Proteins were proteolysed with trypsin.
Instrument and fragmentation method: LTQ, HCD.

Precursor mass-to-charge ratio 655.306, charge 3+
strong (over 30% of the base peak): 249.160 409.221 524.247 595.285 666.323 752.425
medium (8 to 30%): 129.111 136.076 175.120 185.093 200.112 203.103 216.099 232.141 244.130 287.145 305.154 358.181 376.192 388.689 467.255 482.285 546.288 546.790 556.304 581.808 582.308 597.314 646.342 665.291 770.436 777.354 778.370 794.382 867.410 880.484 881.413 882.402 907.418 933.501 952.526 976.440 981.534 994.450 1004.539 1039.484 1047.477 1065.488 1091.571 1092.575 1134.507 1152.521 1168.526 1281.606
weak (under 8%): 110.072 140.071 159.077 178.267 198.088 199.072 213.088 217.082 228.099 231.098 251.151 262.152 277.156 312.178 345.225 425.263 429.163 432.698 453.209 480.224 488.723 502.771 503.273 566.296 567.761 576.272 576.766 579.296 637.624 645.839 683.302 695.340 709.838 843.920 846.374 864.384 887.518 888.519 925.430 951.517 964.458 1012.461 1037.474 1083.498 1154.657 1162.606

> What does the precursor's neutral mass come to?
Result 1962.896 Da; calc: (m/z − 1.00728) × 3.

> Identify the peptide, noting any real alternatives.
1. ETSEVHIESASQAADFSR, probability 99%

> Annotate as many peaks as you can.
110.072 imm H, 159.077 internal-SA, 175.120 y1, 198.088 internal-SQ-H2O, 199.072 internal-SE-H2O, 203.103 a2, 213.088 b2-H2O, 216.099 internal-SQ, 217.082 internal-SE, 231.098 b2, 251.151 internal-HI, 262.152 y2, 388.689 y7-H2O++, 409.221 y3, 429.163 b4-H2O, 432.698 y8-NH3++, 453.209 internal-SEVH, 524.247 y4, 576.766 b11-H2O++, 595.285 y5, 665.291 b6-H2O, 666.323 y6, 683.302 b6, 709.838 y13++, 777.354 y7-NH3, 778.370 b7-H2O, 794.382 y7, 864.384 y8-NH3, 867.410 y16++, 881.413 y8, 907.418 b8-H2O, 925.430 b8, 994.450 b9-H2O, 1012.461 b9, 1039.484 y10, 1065.488 b10-H2O, 1083.498 b10, 1152.521 b11-H2O, 1168.526 y11, 1281.606 y12

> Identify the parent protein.
Hypothetical conserved protein (RHE_CH01819, Q2K974), residues 638 to 655.

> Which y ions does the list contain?
y1, y2, y3, y4, y5, y6, y7, y8, y10, y11, y12, y13 and y16.

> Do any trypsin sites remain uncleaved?
There are none.